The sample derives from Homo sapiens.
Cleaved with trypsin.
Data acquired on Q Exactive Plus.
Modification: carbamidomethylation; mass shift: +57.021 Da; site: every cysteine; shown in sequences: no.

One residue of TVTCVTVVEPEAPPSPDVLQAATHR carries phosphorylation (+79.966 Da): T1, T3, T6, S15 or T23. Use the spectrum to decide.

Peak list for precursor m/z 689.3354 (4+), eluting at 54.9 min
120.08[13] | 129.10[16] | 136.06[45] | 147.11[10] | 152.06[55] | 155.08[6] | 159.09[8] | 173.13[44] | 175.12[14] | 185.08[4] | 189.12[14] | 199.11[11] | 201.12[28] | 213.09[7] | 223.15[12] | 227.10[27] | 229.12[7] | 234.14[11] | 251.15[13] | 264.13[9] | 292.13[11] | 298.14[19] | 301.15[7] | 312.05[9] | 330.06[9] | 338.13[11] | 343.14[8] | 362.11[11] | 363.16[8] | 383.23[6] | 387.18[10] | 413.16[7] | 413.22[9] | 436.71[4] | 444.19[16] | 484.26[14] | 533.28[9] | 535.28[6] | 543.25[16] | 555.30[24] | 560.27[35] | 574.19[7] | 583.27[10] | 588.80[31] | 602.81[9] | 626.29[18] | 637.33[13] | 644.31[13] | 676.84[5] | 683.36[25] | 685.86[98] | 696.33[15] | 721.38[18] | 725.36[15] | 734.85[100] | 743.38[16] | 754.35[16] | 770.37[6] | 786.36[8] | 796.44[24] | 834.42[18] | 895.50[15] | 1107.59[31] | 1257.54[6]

Ion(s) y6 at 683.36, y7 at 796.44 and y10 at 1107.59: match for S15, no match for T23. ion(s): y13^2 at 734.85 and y14^2 at 770.37 | fits: S15 | does not fit: T6. Supporting ion data: y13^2 at 734.85 and y14^2 at 770.37. Fit: S15, not T3. Site: S15. Peptide: TVTCVTVVEPEAPPS[Phospho]PDVLQAATHR.

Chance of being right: 99%
Labelled peaks: 175.12 = y1 | 413.22 = y3 | 484.26 = y4 | 555.30 = y5 | 683.36 = y6 | 796.44 = y7 | 895.50 = y8 | 1107.59 = y10 | 734.85 = y13^2 | 770.37 = y14^2 | 201.12 = b2 | 588.80 = y11-H3PO4^2 | 637.33 = y12-H3PO4^2 | 685.86 = y13-H3PO4^2 | 721.38 = y14-H3PO4^2 | 834.42 = y16-H3PO4^2 | 444.19 = b4-H2O | 644.31 = b6-H2O | 743.38 = b7-H2O | 173.13 = a2 | 199.11 = int. EP-CO | 213.09 = int. PD | 227.10 = int. EP | 229.12 = int. VE | 298.14 = int. PEA | 362.11 = int. PPS[Phospho] | 574.19 = int. PPS[Phospho]PD